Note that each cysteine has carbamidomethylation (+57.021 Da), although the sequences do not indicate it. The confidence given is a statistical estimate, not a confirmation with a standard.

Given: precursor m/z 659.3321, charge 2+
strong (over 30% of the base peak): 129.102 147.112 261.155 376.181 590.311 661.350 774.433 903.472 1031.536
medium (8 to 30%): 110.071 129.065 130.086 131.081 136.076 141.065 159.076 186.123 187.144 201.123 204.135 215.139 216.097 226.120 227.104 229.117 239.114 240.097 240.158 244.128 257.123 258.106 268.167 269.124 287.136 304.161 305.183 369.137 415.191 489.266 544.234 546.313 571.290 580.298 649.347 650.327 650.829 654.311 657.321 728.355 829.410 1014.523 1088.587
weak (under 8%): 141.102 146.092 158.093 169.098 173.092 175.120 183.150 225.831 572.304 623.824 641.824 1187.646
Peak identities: 147.112: y(1) +K | 261.155: y(2) +N | 376.181: y(3) +D | 489.266: y(4) +L | 590.311: y(5) +T | 661.350: y(6) +A | 774.433: y(7) +I | 903.472: y(8) +E | 1031.536: y(9) +Q | 580.298: y(10)²⁺ +Q | 623.824: y(11)²⁺ +S | 159.076: b(2) +AS | 287.136: b(3) +Q | 415.191: b(4) +Q | 544.234: b(5) +E | 657.321: b(6) +I | 728.355: b(7) +A | 829.410: b(8) +T | 129.102: y(1)-H2O | 130.086: y(1)-NH3 | 244.128: y(2)-NH3 | 572.304: y(5)-H2O | 571.290: y(10)-H2O²⁺ | 141.065: b(2)-H2O | 269.124: b(3)-H2O | 131.081: a(2) | 650.327: precursor-H2O²⁺ | 650.829: precursor-NH3²⁺ | 173.092: internal AT | 187.144: internal TL-CO | 201.123: internal LD-CO | 215.139: internal TL | 216.097: internal SQ | 229.117: internal LD | 240.097: internal QE-H2O | 257.123: internal QQ | 258.106: internal QE
First choice: ASQQEIATLDNK
Certainty: very high, 99%
Calculated monoisotopic mass: 1316.6572 Da | Share of listed intensity explained: 76% | Cleavages seen: 11 of 11 | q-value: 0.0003 | From protein: SWI/SNF-related matrix-associated actin-dependent regulator of chromatin subfamily D member 1 (SMARCD1, Q96GM5) | Residues: 412-423 | Neutral mass: 1316.650 Da

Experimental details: Species: Homo sapiens. Sample conditions: strain: Expi293F; material: purified recombinant PBAF complex bound to acetylated nucleosome; treatment: DSS cross-linking with ADP-BeF3. Digestion was done with trypsin. MS2 spectra: HCD, acquired on Q Exactive.